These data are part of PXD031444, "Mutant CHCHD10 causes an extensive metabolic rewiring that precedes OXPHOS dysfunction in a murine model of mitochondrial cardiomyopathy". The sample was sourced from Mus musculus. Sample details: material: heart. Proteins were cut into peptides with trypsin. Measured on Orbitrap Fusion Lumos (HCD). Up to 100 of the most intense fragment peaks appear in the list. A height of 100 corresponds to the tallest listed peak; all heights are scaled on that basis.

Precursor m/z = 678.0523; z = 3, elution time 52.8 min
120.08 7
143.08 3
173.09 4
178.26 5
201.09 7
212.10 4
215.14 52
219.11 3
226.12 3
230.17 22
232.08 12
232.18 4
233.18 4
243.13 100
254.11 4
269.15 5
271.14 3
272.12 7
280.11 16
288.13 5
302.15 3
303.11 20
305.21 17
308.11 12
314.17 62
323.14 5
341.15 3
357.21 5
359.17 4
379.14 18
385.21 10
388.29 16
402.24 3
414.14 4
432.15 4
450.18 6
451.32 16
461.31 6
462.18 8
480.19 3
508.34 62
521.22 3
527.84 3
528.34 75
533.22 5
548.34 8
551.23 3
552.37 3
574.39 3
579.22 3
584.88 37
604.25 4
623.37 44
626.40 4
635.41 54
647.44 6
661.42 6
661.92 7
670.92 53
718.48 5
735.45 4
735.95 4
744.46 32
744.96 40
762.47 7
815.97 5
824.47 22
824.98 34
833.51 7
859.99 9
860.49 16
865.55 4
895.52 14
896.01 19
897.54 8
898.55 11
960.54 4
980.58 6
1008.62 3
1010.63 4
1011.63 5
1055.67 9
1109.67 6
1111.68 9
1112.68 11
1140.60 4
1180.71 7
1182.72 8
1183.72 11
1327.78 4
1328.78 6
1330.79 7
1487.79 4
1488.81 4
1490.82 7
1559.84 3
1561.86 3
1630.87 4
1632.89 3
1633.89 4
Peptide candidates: {"IEAAC[+57.0215]FATIK[+304.2071]DGK[+304.2071]": "99%"}
Mods: carbamidomethylation on C5, a TMTpro tag on K10 and a TMTpro tag on K13
Chemical formula: C78[13C]14H152N18[15N]4O26S
Precursor mass error: +1.5 ppm
Bond coverage: 11 of 12
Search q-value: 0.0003
Source protein: Isocitrate dehydrogenase [NAD] subunit alpha, mitochondrial (Idh3a, Q9D6R2)
Residues: 327-339
Taxon: Mus musculus
Observed mass: 2031.135 Da
Order taken from the database: I1-E2
Peak annotations: [(243.13, "b2"), (528.34, "y4++"), (314.17, "b3"), (508.34, "y2"), (635.41, "y6++"), (670.92, "y7++"), (215.14, "a2"), (623.37, "y3"), (744.96, "y8++ M+1"), (584.88, "y5++"), (824.98, "y9++ M+1"), (744.46, "y8++"), (824.47, "y9++"), (303.11, "internal AAC[+57.0215]"), (379.14, "internal AC[+57.0215]F"), (305.21, "whole tag"), (451.32, "y1"), (860.49, "y10++ M+1"), (280.11, "internal C[+57.0215]F-CO"), (232.08, "internal AC[+57.0215]"), (308.11, "internal C[+57.0215]F"), (385.21, "b4"), (859.99, "y10++"), (1055.67, "y4"), (548.34, "internal K[+304.2071]D"), (272.12, "internal EAA"), (762.47, "internal TIK[+304.2071]D"), (120.08, "imm(F)"), (201.09, "internal EA"), (661.92, "y7-H2O++"), (450.18, "internal AAC[+57.0215]F"), (647.44, "internal TIK[+304.2071]"), (661.42, "internal IK[+304.2071]D"), (718.48, "internal ATIK[+304.2071]"), (357.21, "a4"), (432.15, "internal EAAC[+57.0215]"), (735.95, "y8-H2O++ M+1"), (735.45, "y8-H2O++"), (626.40, "y6-H2O++"), (173.09, "internal AT"), (254.11, "internal EAA-H2O"), (219.11, "internal FA"), (143.08, "internal AA"), (480.19, "internal C[+57.0215]FAT")]